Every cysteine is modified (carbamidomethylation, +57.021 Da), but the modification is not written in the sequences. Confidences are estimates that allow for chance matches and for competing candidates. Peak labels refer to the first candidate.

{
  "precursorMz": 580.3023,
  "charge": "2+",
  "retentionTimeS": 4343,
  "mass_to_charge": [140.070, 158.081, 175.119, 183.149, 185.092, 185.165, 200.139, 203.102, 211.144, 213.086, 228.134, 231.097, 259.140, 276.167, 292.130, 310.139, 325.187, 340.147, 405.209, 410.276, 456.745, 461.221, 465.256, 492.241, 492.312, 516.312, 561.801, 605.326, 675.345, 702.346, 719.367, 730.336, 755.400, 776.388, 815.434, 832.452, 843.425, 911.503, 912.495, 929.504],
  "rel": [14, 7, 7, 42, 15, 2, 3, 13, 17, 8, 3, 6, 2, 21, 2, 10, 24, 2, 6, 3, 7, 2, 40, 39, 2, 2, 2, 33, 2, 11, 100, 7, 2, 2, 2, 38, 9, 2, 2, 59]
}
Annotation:
y1 +R	175.119
y2 +T	276.167
y3 +E	405.209
y4 +S	492.241
y5 +L	605.326
y6 +N	719.367
y7 +L	832.452
y8 +P	929.504
y8^2	465.256
b2 +ET	231.097
b7	755.400
y2-NH3	259.140
y6-NH3	702.346
y8-NH3^2	456.745
b2-H2O	213.086
b3-H2O	310.139
a2	203.102
int. PL-CO	183.149
int. LN-CO	200.139
int. PL	211.144
int. LN	228.134
int. PLN	325.187
Candidates, best first:
- ETPLNLSETR (0.99)
PTMs: none
Theoretical neutral mass: 1158.5881 Da
Error: +1.7 ppm
Source protein: Lipoprotein (B9G79_17985, A0A1Z3NCY2)
Observed mass: 1158.590 Da

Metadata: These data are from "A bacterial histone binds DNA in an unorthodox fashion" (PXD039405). Conditions of this sample: organism: Bdellovibrio bacteriovorus; material: cells; extract: whole cell extract; method: Q Exactive, HCD, 120 min gradient. Protein cleavage by trypsin. How were the ions fragmented? By HCD.